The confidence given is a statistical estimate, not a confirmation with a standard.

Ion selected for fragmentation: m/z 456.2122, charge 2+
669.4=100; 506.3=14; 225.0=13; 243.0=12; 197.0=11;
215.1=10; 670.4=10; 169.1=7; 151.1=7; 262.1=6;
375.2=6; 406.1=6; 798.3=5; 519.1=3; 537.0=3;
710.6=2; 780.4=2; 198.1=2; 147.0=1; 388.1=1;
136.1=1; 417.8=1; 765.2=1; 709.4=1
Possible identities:
  [Acetyl]-AEYMLDK - 0.80
Annotated peaks: [(147.0, "y1"), (262.1, "y2"), (375.2, "y3"), (506.3, "y4"), (669.4, "y5"), (798.3, "y6"), (243.0, "b2"), (406.1, "b3"), (537.0, "b4"), (765.2, "b6"), (225.0, "b2-H2O"), (388.1, "b3-H2O"), (519.1, "b4-H2O"), (215.1, "a2"), (136.1, "immonium Y"), (670.4, "y5 isotope")]

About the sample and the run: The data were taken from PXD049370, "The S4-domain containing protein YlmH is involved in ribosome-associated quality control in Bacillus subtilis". Sample source (organism): Bacillus subtilis subsp. subtilis str. 168. Conditions of this sample: strain: 168; material: cells; medium: LB; extract: anti-FLAG affinity pull-down, in-gel tryptic digest. Proteolysis: trypsin. Source instrument: Q Exactive Plus. MS2 resolution: low (0.5 m/z tolerance).